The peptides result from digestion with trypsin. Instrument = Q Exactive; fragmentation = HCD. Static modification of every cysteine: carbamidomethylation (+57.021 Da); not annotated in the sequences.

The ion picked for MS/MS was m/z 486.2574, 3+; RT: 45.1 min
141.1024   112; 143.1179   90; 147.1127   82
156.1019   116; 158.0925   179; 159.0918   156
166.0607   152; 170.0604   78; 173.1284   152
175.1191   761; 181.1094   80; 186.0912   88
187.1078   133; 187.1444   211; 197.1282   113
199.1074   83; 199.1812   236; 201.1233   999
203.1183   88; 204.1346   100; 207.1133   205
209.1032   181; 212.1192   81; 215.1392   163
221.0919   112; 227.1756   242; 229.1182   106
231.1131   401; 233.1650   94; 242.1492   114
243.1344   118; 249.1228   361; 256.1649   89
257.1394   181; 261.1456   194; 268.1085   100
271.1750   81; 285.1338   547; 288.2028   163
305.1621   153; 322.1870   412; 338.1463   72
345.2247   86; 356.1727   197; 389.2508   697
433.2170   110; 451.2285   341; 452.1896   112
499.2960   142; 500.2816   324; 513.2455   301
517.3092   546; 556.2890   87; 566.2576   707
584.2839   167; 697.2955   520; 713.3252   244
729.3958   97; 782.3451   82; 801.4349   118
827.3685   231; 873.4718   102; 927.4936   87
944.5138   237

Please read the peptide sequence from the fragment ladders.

The 3+ precursor at m/z 486.2574 corresponds to a neutral mass of 1455.750 Da.

The y ladder begins at 19.018 (water plus a proton) and is read from the C-terminus:
y1 175.1191: +156.1013 = R
y2 288.2028: +113.0837 = L/I
y3 389.2508: +101.0480 = T
y4 517.3092: +128.0584 = Q
y ion 873.4718: +356.1626 = residues left unassigned
y ion 944.5138: +71.0420 = A
The last y ion falls 512.24 short of MH+, which corresponds to residues left unassigned

b ladder from the N-terminus, baseline proton = 1.007:
b2 229.1182: +228.1109 = possibly D + L/I, or E + V, or M + P (order not shown)
b4 513.2455: +284.1273 = possibly F + H (order not shown)
b5 584.2839: +71.0384 = A
b6 713.3252: +129.0413 = E
b7 827.3685: +114.0433 = N

b 827.3685 plus y 517.3092 differs from the neutral mass plus two protons by 113.09 = L/I

That gives (228.1109 Da)(284.1273 Da)AENLQTLR; these steps do not settle the rest. L stands for leucine or isoleucine, which have the same mass.

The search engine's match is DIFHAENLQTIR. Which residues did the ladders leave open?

228.1109: DI, 228.111 by calculation
284.1273: FH, 284.127 by calculation
Total: 1455.747 Da calculated, 1455.750 Da from the precursor.

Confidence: 99%
Marked peaks: y(1)-NH3 (158.0925) | y(1) (175.1191) | a(2) (201.1233) | b(2) (229.1182) | y(2)-NH3 (271.1750) | y(2) (288.2028) | internal HAE (338.1463) | internal FHA (356.1727) | y(3) (389.2508) | internal HAEN (452.1896) | y(4)-H2O (499.2960) | y(4)-NH3 (500.2816) | b(4) (513.2455) | y(4) (517.3092) | a(5) (556.2890) | b(5) (584.2839) | b(6) (713.3252) | b(7) (827.3685) | y(7) (873.4718) | y(8)-NH3 (927.4936) | y(8) (944.5138)